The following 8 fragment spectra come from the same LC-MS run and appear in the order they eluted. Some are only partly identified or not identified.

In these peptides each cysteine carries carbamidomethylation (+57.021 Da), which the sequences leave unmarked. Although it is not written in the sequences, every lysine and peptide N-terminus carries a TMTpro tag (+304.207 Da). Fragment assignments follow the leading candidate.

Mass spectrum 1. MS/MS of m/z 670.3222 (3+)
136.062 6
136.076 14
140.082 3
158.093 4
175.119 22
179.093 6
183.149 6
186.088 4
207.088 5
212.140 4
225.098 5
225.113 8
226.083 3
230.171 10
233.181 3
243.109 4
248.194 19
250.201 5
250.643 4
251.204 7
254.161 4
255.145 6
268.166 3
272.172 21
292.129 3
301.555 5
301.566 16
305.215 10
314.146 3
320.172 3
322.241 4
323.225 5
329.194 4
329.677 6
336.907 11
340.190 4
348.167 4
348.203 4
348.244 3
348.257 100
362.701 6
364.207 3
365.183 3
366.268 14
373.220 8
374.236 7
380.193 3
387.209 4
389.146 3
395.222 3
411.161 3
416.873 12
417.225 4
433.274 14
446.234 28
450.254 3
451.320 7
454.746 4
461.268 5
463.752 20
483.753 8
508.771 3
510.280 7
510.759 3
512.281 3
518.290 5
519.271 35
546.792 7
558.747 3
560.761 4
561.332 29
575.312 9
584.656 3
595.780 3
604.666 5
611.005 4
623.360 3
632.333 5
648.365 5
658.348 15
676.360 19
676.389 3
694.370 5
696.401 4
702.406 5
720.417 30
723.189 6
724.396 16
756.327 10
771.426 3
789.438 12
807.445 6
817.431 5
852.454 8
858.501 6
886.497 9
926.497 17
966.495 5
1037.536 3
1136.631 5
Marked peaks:
- y1, 175.119
- y2, 272.172
- y3, 373.220
- y4, 510.280
- y5, 623.360
- y6, 720.417
- y1-NH3, 158.093
- y2-H2O, 254.161
- y2-NH3, 255.145
- y6-H2O, 702.406
- y7-H3PO4, 789.438
- y7-H3PO4^2, 395.222
- y8-H3PO4, 926.497
- y8-H3PO4^2, 463.752
- y10-H3PO4, 1136.631
- b2-H3PO4, 461.268
- b3-H3PO4, 518.290
- b4-H3PO4, 575.312
- b5-H3PO4, 676.360
- b5-H2O, 756.327
- b7-H3PO4, 886.497
- b8-H3PO4^2, 512.281
- b9-H3PO4^2, 595.780
- int(PLH), 348.203
- whole tag, 305.215
Likeliest peptide: S[+79.9663]SGGTPLHS[+79.9663]PLHTPR picked at isotope +1
ID confidence: 0.80
Other candidates: SS[+79.9663]GGTPLHS[+79.9663]PLHTPR picked at isotope +1, 0.15
The site of the modification is ambiguous.

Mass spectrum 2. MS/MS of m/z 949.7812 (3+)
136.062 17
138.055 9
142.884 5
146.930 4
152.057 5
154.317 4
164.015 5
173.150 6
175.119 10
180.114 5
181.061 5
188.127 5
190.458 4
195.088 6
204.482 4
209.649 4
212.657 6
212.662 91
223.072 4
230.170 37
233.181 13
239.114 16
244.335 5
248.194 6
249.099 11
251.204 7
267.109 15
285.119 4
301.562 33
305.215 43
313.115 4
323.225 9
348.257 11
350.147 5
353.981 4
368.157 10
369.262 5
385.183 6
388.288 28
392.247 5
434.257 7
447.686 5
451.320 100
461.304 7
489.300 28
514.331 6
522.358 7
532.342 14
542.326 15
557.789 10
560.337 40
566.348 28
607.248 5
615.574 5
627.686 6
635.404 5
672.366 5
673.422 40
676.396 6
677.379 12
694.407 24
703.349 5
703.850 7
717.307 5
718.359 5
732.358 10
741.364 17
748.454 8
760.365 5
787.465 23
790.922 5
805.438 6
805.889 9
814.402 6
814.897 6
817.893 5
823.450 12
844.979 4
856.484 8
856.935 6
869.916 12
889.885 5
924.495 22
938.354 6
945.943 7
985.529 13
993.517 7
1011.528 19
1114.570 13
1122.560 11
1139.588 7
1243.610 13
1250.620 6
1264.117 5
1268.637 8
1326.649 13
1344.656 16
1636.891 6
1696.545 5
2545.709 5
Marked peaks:
- y1, 451.320
- y2, 566.348
- y3, 694.407
- y4, 823.450
- y5, 924.495
- y6, 1011.528
- y7, 1139.588
- y8, 1268.637
- y9^2, 703.349
- b2, 489.300
- b3, 560.337
- b4, 673.422
- b5, 787.465
- y3-H2O, 676.396
- y3-NH3, 677.379
- y4-H2O, 805.438
- y6-H2O, 993.517
- y7-NH3, 1122.560
- y8-H2O, 1250.620
- b3-H2O, 542.326
- b6-H3PO4, 856.484
- b7-H3PO4, 985.529
- b8-H3PO4, 1114.570
- b9-H3PO4, 1243.610
- b10-H3PO4, 1344.656
- b11-H3PO4^2, 741.364
- b12-H3PO4^2, 805.889
- b13-H3PO4^2, 869.916
- a2, 461.304
- a3, 532.342
- int(TH), 239.114
- int(HE-H2O), 249.099
- int(HE), 267.109
- int(ETH-H2O), 350.147
- int(ETH), 368.157
- whole tag, 305.215
- y9^2 iso1, 703.850
Likeliest peptide: PSALNS[+79.9663]EEETHEQSTEQDK
ID confidence: 0.99
PTMs: phosphorylation on S6
Elemental formula: C102[13C]14H186N27[15N]4O49P
Precursor error: +4.0 ppm
Bonds covered: 13 of 18

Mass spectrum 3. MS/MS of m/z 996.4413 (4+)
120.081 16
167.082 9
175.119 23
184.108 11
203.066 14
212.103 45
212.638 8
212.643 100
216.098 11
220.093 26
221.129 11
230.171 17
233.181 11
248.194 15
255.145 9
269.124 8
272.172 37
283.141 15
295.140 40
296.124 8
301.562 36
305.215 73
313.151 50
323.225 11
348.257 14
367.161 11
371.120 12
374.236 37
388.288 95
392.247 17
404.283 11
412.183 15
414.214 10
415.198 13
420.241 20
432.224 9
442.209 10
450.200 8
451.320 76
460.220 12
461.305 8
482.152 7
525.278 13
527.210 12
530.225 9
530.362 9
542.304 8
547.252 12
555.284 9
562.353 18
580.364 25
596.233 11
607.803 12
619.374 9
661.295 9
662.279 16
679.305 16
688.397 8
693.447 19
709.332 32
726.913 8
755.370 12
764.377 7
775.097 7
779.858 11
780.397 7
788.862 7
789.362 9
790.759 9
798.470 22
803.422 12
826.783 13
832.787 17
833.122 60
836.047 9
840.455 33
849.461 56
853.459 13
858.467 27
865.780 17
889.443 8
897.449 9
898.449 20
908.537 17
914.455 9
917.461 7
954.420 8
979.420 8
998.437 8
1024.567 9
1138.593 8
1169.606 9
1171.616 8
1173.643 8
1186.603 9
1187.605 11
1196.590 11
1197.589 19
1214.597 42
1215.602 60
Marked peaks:
- y1, 451.320
- y2, 580.364
- y3, 693.447
- y5, 908.537
- y7, 1138.593
- b1, 420.241
- b4, 709.332
- y2-H2O, 562.353
- a1, 392.247
- whole tag, 305.215
Likeliest peptide: DSSDS[+79.9663]GVRSNESS[+79.9663]PNHSLHNEAADDSQLEK picked at isotope +2
ID confidence: 0.15
Other candidates: DSSDSGVRSNESS[+79.9663]PNHS[+79.9663]LHNEAADDSQLEK picked at isotope +2, 0.05; DSSDS[+79.9663]GVRSNESSPNHS[+79.9663]LHNEAADDSQLEK picked at isotope +2, 0.05
The site of the modification is ambiguous.

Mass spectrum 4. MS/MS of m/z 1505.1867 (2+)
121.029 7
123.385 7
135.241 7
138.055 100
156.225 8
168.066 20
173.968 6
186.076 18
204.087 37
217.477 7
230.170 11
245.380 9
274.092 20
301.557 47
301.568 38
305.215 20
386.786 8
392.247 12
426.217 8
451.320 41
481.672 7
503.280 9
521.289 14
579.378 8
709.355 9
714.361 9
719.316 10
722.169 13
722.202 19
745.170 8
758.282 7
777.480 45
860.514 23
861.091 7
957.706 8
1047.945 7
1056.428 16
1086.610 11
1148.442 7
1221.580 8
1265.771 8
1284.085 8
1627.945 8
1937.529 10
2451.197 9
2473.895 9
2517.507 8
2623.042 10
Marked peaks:
- y1, 451.320
- y2, 579.378
- y4, 777.480
- b1, 392.247
- b2, 521.289
- y5-H3PO4, 860.514
- y7-H3PO4, 1086.610
- b2-H2O, 503.280
- whole tag, 305.215
Likeliest peptide: SEMCENSEQPQAQPET[+79.9663]PTQK picked at isotope +2
ID confidence: 0.75
Other candidates: SEMCEN[+0.9840]S[+79.9663]EQPQAQPETPTQK picked at isotope +1, 0.05

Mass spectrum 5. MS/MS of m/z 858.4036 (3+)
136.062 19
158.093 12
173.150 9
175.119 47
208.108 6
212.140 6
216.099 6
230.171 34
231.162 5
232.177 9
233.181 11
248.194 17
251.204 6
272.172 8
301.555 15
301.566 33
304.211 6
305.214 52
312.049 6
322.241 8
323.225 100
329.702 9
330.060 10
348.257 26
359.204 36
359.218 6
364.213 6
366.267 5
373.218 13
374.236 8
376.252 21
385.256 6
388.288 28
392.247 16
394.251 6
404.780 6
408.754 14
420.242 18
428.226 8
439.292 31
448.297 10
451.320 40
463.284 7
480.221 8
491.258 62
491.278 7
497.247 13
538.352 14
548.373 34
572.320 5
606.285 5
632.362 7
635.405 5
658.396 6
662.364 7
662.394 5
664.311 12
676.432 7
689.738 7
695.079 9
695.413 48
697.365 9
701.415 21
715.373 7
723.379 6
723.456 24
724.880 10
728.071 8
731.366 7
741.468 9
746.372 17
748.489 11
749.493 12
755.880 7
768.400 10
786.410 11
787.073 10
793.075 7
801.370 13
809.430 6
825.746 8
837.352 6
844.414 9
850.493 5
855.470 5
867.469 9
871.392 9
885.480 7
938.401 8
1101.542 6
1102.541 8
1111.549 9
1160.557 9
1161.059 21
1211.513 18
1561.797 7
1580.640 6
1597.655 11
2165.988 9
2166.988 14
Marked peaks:
- y1, 175.119
- y5, 491.258
- y6, 606.285
- y8, 837.352
- y9, 938.401
- y11, 1211.513
- y15, 1597.655
- b1, 376.252
- b2^2, 404.780
- y1-NH3, 158.093
- y15-NH3, 1580.640
- b3-H3PO4^2, 439.292
- b7-H3PO4^2, 632.362
- a1, 348.257
- whole tag, 305.214
Likeliest peptide: AKS[+79.9663]PSSDSWTCADASTGR picked at isotope +1
ID confidence: 0.95
PTMs: phosphorylation on S3
Elemental formula: C91[13C]14H169N26[15N]4O40PS
Bonds covered: 9 of 17

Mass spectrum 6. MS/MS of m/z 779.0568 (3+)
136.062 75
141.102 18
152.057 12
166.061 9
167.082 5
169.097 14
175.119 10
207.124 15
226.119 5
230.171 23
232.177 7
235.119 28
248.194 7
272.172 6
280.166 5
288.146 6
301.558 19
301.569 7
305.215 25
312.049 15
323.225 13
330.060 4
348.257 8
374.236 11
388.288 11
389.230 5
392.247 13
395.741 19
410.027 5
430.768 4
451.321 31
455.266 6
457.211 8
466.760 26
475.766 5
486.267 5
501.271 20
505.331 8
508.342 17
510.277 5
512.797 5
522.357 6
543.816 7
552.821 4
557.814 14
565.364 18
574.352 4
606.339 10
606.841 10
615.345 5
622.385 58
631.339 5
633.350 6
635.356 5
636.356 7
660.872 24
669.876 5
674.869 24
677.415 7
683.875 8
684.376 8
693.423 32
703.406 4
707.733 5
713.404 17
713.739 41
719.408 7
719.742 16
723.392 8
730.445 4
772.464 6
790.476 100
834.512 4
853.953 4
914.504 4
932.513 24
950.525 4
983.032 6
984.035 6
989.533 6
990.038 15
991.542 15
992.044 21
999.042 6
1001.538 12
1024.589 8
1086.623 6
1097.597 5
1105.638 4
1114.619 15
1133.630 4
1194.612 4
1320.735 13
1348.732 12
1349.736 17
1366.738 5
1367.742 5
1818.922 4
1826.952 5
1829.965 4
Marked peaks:
- y1, 451.321
- y2, 508.342
- y3, 565.364
- y4, 622.385
- y5, 693.423
- y6, 790.476
- y6^2, 395.741
- y8, 1024.589
- y8^2, 512.797
- b1, 392.247
- b2, 505.331
- b3-H3PO4, 574.352
- int(PAG), 226.119
- whole tag, 305.215
Likeliest peptide: SLS[+79.9663]RS[+79.9663]N[+0.9840]SLPHPAGGGK picked at isotope +1
ID confidence: 0.55
Other candidates: SLS[+79.9663]RS[+79.9663]NSLPHPAGGGK picked at isotope +2, 0.25; SLS[+79.9663]RSNS[+79.9663]LPHPAGGGK picked at isotope +2, 0.05

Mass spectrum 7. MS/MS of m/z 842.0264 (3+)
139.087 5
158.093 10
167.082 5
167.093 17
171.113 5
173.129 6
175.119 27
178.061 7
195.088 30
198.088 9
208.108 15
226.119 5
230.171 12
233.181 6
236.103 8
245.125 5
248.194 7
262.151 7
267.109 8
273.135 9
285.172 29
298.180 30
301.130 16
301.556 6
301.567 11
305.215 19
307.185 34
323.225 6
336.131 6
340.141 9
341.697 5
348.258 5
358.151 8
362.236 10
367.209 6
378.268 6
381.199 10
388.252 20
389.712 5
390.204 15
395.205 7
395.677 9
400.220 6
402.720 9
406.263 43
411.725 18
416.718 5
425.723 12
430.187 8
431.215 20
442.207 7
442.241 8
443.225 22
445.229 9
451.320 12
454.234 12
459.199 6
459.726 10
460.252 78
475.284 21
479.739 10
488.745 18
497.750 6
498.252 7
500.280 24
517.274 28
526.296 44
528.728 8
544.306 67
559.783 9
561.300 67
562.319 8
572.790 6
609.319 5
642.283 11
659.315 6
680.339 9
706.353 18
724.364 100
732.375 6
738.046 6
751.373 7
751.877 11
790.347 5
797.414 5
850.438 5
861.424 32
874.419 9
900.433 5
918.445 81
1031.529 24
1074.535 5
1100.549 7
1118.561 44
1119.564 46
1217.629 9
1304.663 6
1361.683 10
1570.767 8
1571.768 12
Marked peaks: none made
Likeliest peptide: unknown

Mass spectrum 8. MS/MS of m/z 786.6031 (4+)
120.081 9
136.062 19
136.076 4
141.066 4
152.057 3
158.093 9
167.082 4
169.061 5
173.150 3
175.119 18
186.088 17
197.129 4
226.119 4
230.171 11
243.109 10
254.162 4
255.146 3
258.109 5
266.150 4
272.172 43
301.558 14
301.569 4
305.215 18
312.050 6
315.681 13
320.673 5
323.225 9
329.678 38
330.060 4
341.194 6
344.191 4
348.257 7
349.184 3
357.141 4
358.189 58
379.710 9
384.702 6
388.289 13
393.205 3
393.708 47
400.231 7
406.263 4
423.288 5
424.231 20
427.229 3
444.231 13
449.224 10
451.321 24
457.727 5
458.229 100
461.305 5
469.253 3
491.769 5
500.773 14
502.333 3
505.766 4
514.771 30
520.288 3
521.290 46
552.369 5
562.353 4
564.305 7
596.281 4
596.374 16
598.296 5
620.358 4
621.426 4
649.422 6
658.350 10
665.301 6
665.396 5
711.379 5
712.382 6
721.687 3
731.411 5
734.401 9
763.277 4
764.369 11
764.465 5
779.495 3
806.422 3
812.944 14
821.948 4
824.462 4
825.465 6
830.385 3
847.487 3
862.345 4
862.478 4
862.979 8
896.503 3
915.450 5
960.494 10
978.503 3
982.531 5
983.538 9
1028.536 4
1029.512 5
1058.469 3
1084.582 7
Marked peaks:
- y1, 175.119
- y2, 272.172
- b1, 406.263
- b2, 521.290
- b3, 658.350
- b3^2, 329.678
- b4^2, 358.189
- b5^2, 393.708
- b6, 915.450
- b6^2, 458.229
- b7, 1028.536
- b7^2, 514.771
- b8^2, 564.305
- y1-NH3, 158.093
- y2-H2O, 254.162
- y2-NH3, 255.146
- y3-H3PO4, 341.194
- b3-H2O^2, 320.673
- b4-H2O^2, 349.184
- b5-H2O^2, 384.702
- b6-H2O^2, 449.224
- b7-H2O^2, 505.766
- b11-H3PO4^2, 896.503
- int(PV), 197.129
- int(GAE), 258.109
- int(YK), 596.374
- immonium Y, 136.076
- whole tag, 305.215
Likeliest peptide: TDHGAEIVYKS[+79.9663]PVVS[+79.9663]GDT[+79.9663]S[+79.9663]PR
ID confidence: 0.60
Other candidates: TDHGAEIVY[+79.9663]KS[+79.9663]PVVS[+79.9663]GDTS[+79.9663]PR, 0.15; TDHGAEIVY[+79.9663]KS[+79.9663]PVVSGDT[+79.9663]S[+79.9663]PR, 0.10; TDHGAEIVY[+79.9663]KSPVVS[+79.9663]GDT[+79.9663]S[+79.9663]PR, 0.10
The site of the modification is ambiguous.

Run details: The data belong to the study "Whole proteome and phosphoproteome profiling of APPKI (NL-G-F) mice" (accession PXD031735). The origin of the sample is Mus musculus. Sample conditions: material: brain. Proteins were digested with trypsin. Fragment spectra were generated by HCD and measured on Q Exactive HF.